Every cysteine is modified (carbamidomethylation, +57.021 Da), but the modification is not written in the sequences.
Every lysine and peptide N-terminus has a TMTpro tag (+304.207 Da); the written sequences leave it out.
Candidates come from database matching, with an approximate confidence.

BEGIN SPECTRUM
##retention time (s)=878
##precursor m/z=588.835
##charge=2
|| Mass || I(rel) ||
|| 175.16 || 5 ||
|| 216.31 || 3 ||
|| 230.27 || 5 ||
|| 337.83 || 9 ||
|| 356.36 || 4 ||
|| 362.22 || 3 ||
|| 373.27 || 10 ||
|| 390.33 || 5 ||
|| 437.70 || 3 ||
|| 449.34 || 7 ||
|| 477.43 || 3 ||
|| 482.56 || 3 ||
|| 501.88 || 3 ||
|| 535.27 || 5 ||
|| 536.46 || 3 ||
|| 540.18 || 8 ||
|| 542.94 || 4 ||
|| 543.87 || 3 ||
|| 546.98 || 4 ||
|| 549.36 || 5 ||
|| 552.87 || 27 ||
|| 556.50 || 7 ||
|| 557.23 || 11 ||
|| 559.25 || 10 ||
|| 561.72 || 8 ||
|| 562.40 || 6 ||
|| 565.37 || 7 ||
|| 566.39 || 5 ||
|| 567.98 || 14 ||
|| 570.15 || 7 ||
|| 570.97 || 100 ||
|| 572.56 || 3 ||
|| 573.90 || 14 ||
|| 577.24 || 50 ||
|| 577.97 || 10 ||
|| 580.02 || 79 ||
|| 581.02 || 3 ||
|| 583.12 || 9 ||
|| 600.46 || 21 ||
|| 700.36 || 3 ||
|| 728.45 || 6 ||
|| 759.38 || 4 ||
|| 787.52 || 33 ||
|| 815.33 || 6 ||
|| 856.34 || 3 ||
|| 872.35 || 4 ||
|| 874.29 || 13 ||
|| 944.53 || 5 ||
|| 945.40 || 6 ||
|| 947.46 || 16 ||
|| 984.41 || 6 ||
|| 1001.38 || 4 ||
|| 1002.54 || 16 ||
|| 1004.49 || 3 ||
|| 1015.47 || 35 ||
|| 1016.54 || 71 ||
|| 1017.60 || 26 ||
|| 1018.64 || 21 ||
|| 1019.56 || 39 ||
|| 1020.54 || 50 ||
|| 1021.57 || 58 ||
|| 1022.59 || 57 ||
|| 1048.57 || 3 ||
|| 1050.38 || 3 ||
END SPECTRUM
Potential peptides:
#1 GSQPLSQR | high, 99%
Modified residues: only the fixed ones
Chemical formula: C43[13C]7H86N14[15N]2O16
Matched intensity: 28%
Source protein: Tectonin beta-propeller repeat-containing protein 2 (TECPR2, O15040)
Protein positions: 436-443
Neutral mass: 1175.655 Da
Residues the ladder does not order: P4-L5
Peak identities: y1 (175.16) | b1 (362.22) | y3-NH3 (373.27) | y3 (390.33) | b2 (449.34) | a3 (549.36) | b3-H2O (559.25) | b3 (577.24) | precursor-H2O 2+ (580.02) | y5 (600.46) | y6 (728.45) | b5 (787.52) | y7 (815.33) | b6-H2O (856.34) | b6 (874.29) | b7-H2O (984.41) | b7 (1002.54)

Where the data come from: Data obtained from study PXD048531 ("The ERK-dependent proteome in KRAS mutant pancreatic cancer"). The sample was obtained from Homo sapiens. Sample conditions: material: cultured cells; health: pancreatic ductal adenocarcinoma (KRAS mutant); extract: total peptides (global proteome); multiplexed conditions: SCH772984 1 uM vs vehicle (DMSO), 1 h and 24 h; fraction: 15. Protease for the digest: trypsin. Fragmentation: CID; instrument: Orbitrap Fusion Lumos. Fragment m/z values are accurate only to about 0.5.